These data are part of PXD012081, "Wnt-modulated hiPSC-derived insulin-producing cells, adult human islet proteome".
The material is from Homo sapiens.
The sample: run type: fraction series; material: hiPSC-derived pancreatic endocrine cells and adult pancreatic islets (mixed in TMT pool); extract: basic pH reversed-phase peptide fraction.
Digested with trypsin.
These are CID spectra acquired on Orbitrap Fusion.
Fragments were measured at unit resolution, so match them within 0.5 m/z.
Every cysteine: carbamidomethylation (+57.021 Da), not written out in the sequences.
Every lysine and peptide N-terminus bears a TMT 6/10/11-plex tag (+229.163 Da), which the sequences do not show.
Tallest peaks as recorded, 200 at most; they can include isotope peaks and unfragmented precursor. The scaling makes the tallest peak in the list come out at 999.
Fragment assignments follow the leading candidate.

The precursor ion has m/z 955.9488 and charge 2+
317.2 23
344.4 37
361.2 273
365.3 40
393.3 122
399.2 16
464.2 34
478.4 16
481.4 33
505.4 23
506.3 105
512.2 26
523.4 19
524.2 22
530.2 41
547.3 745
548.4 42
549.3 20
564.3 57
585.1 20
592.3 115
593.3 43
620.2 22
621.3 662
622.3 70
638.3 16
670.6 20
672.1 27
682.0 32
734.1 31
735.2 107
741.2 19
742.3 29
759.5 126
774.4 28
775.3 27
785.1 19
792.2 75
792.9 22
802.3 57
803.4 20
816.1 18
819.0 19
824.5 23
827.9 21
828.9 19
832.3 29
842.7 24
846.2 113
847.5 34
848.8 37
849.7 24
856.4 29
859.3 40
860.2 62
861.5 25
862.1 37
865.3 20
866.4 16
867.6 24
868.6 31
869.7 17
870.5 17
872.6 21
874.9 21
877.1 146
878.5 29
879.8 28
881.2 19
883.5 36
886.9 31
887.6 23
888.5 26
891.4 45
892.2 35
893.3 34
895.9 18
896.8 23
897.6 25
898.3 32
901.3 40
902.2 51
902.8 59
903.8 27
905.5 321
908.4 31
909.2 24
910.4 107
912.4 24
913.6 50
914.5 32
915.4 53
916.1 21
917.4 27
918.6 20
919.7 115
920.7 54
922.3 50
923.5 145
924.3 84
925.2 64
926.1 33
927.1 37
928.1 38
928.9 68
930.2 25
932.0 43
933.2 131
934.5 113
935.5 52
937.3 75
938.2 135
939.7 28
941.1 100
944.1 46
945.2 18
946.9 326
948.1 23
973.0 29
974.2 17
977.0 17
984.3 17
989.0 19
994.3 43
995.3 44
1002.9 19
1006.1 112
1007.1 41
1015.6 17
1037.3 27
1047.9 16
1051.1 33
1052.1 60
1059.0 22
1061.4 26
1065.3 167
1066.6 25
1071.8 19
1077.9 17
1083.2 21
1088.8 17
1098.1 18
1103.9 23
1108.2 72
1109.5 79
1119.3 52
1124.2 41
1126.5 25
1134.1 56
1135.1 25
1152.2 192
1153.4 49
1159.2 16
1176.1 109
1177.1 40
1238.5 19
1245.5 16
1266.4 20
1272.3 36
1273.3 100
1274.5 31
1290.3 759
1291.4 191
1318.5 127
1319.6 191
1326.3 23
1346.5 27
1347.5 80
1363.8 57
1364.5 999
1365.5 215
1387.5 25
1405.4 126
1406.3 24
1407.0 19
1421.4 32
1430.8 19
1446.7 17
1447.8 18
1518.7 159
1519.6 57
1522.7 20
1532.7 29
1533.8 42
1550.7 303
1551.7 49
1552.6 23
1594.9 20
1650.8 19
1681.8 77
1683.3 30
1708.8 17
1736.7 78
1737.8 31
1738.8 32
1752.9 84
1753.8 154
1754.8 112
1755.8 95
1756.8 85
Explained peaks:
* 361.2 = y2
* 547.3 = y4
* 759.5 = y6
* 846.2 = y7
* 1290.3 = y11
* 1405.4 = y12
* 1518.7 = y13
* 393.3 = b1
* 506.3 = b2
* 621.3 = b3
* 735.2 = b4
* 905.5 = b6
* 1065.3 = b7
* 1364.5 = b10
* 1550.7 = b12
* 1736.7 = b13
* 530.2 = y4-NH3
* 742.3 = y6-NH3
* 1387.5 = y12-H2O
* 774.4 = b5-H2O
* 888.5 = b6-NH3
* 1346.5 = b10-H2O
* 1347.5 = b10-NH3
* 1532.7 = b12-H2O
* 946.9 = parent-H2O^2
* 548.4 = y4 iso1
* 622.3 = b3 iso1
* 1291.4 = y11 iso1
* 1365.5 = b10 iso1
* 1406.3 = y12 iso1
* 1519.6 = y13 iso1
* 1551.7 = b12 iso1
* 1737.8 = b13 iso1
Putative peptide: YLDNGLCSPDGEWR
Match confidence: confident
Alternatives: n/a
Elemental formula: C80[13C]4H124N21[15N]O27S; Mass error: -0.1 ppm; Intensity explained: 48%; Bonds covered: 10 of 13; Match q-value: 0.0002; Stretches of unproven order: G5-L6, P9-D10, G11-E12